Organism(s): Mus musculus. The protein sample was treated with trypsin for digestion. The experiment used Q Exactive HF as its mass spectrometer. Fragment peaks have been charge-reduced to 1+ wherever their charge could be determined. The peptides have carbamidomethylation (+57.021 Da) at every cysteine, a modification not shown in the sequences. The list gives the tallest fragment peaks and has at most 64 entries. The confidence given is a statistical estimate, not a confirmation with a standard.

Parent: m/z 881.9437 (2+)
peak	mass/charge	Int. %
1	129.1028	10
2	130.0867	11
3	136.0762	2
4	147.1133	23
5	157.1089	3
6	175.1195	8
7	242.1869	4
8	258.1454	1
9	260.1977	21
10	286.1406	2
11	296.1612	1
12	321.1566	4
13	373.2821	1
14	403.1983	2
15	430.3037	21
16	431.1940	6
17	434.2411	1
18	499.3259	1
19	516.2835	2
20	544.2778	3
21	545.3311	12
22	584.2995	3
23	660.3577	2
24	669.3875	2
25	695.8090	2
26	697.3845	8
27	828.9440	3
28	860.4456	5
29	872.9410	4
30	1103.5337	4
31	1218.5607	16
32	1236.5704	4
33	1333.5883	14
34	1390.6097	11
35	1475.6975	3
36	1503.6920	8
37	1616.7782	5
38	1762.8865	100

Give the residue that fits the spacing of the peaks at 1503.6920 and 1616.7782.
It works out to 113.0862, which fits leucine or isoleucine (L/I) (residue mass 113.0841).

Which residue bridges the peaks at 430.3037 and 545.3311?
The gap amounts to 115.0274; the matching residue is asparagine (N) with deamidation at residue mass 115.0269.

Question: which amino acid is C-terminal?
Lysine (K)

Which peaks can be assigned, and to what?
129.1028 (y1-18), 130.0867 (y1-17), 136.0762 (immonium Y), 147.1133 (y1), 242.1869 (y2-18), 260.1977 (y2), 286.1406 (internal N[+0.9840]GI), 373.2821 (y3), 430.3037 (y4), 545.3311 (y5), 584.2995 (b5), 660.3577 (y6), 669.3875 (a6), 695.8090 (b12^2), 697.3845 (b6), 860.4456 (b7), 872.9410 (parent-18^2), 1103.5337 (b9), 1218.5607 (b10), 1333.5883 (b11), 1390.6097 (b12), 1475.6975 (a13), 1503.6920 (b13), 1616.7782 (b14), 1762.8865 (parent)

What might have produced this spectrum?
RGPCIIYNEDN[+0.9840]GIIK, near certain

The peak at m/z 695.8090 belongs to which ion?
m/z 695.8090 is assigned as b12^2, that is, the first 12 residues (RGPCIIYNEDNG), charge 2+.

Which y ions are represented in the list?
y1, y2, y3, y4, y5 and y6.

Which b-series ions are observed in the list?
b5, b6, b7, b9, b10, b11, b12, b13 and b14.

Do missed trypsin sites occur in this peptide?
The number of missed sites is 1: after R1.